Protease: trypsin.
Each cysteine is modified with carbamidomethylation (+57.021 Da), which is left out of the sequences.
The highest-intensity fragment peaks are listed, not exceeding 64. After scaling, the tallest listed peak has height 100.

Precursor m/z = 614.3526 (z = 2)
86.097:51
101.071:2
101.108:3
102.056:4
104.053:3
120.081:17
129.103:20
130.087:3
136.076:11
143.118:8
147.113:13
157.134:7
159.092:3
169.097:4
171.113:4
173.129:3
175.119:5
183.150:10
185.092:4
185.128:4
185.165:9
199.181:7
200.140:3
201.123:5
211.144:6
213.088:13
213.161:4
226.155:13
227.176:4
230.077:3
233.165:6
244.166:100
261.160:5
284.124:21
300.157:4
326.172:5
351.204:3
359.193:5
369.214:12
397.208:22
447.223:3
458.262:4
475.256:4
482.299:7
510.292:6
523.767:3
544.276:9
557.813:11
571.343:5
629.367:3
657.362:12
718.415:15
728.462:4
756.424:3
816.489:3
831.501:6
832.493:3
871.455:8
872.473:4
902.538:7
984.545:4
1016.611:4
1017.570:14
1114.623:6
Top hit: LPDAIFIVDPK
Assignment confidence: 0.50
Alternative assignments: IPDAIFIVDPK (prob. 0.50)
The sequence fits with Ile and with Leu.
Labelled peaks for the leading candidate: L/I immonium (86.097); K immonium (101.108); F immonium (120.081); y1-H2O (129.103); y1-NH3 (130.087); y1 (147.113); internal AI-CO (157.134); a2 (183.150); internal PD-CO (185.092); internal AI (185.128); internal IV-CO (185.165); b2 (211.144); internal PD (213.088); internal IV (213.161); y2-H2O (226.155); internal IF-CO (233.165); y2 (244.166); internal IF (261.160); internal PDA (284.124); internal DAI (300.157); b3 (326.172); y3 (359.193); a4 (369.214); b4 (397.208); internal DAIF (447.223); y4 (458.262); internal FIVD (475.256); a5 (482.299); b5 (510.292); internal PDAIF (544.276); y10++ (557.813); y5 (571.343); a6 (629.367); b6 (657.362); y6 (718.415); y7 (831.501); y8 (902.538); b9 (984.545); y9 (1017.570); y10 (1114.623)